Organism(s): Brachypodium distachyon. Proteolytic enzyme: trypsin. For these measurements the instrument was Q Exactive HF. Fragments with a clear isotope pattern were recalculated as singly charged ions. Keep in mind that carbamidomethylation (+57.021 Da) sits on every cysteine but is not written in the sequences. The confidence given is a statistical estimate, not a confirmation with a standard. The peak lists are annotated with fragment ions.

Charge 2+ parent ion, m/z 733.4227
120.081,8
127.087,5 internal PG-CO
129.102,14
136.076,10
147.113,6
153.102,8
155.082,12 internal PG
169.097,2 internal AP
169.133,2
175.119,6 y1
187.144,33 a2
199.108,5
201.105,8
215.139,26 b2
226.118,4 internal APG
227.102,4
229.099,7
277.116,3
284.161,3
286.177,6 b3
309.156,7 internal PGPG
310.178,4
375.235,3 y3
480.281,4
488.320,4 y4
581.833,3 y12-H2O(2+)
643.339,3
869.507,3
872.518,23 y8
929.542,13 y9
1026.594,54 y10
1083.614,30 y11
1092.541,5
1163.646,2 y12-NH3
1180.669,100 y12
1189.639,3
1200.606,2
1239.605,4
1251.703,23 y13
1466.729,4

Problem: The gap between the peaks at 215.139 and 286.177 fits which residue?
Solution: The spacing of 71.038 matches alanine (A), whose residue mass is 71.037.

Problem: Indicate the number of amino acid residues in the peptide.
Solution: It has 15 residues.

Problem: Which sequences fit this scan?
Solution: TLAPGPGPSSILSIR - confident, 99%

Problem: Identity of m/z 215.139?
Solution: The ion at m/z 215.139 is b2, corresponding to the first 2 residues (TL), charge 1+.